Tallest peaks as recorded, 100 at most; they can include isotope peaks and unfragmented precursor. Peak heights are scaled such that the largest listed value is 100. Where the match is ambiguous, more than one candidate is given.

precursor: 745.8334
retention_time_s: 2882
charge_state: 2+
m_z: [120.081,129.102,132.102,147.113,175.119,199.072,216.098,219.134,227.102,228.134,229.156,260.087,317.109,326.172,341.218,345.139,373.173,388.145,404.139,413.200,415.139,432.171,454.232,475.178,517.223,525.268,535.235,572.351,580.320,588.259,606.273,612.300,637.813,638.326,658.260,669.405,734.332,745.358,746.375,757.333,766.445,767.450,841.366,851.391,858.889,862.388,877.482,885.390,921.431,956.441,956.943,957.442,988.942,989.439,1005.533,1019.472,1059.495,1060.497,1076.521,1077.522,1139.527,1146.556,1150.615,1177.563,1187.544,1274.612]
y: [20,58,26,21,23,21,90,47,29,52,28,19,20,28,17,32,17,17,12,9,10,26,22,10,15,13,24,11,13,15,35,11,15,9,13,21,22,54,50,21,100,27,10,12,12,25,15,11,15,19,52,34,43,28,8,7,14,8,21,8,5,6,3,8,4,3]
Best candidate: SQESPEVQAGSGDSL
Assignment confidence: near certain, 99%
Modifications: none; Elemental formula: C59H95N17O28; Share of listed intensity explained: 38%; Bond coverage: 9 of 14; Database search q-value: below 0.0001; Protein: PHD finger protein 11 (Phf11, A6H5X4); Residues: 323-337; Residues the ladder does not order: S1-Q2, P5-E6, G10-D13
Fragment assignments: 132.102: y1; 199.072: b2-NH3; 216.098: b2; 219.134: y2; 260.087: int SGD; 317.109: int GSGD; 326.172: int PEV; 345.139: b3; 373.173: y4-H2O; 413.200: int SPEV; 432.171: b4; 454.232: int PEVQ; 517.223: y6-H2O; 525.268: int PEVQA; 535.235: y6; 588.259: y7-H2O; 606.273: y7; 658.260: b6; 734.332: y8; 757.333: b7; 885.390: b8; 956.441: b9; 1059.495: y11; 1060.497: y11 isotope

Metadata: The sample material stems from Mus musculus. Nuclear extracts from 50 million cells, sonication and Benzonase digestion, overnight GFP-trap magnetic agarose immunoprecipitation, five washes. Sample details: material: nuclear extract; extract: GFP-trap immunoprecipitate. Digestion enzyme: trypsin. Acquisition details: instrument Q Exactive HF-X, fragmentation HCD.